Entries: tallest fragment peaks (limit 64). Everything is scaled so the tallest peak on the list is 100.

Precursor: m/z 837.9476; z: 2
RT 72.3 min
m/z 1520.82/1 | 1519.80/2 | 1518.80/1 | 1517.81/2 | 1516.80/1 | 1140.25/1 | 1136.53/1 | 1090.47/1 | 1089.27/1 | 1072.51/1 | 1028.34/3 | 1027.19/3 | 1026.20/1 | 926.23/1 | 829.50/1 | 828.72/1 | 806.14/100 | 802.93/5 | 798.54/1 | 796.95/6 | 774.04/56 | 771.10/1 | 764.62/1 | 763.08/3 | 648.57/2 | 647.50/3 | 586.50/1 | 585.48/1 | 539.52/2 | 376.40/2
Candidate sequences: {"[TMT6plex]-LQM[Oxidation]ELM[Oxidation]EYK[TMT6plex]": 0.90}
PTMs: a TMT 6/10/11-plex tag on the N-terminus, oxidation on M3, oxidation on M6 and a TMT 6/10/11-plex tag on K9
Molecular formula: C68[13C]8H125N13[15N]2O22S2
Monoisotopic mass: 1673.8774 Da
Matched intensity: 2%
Bonds covered: 1 of 8
Residues whose order the peaks leave open: L1-E7, Y8-K9
Fragment assignments: 539.52 (y_2 +YK[TMT6plex]), 1136.53 (b_7)

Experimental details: Source species: Homo sapiens. Conditions of this sample: run type: fraction series; material: hiPSC-derived pancreatic endocrine cells and adult pancreatic islets (mixed in TMT pool); extract: basic pH reversed-phase peptide fraction. Peptides were produced with trypsin as the protease. Instrument: Orbitrap Fusion (fragmentation by CID). Expect fragment mass errors of up to 0.5 m/z.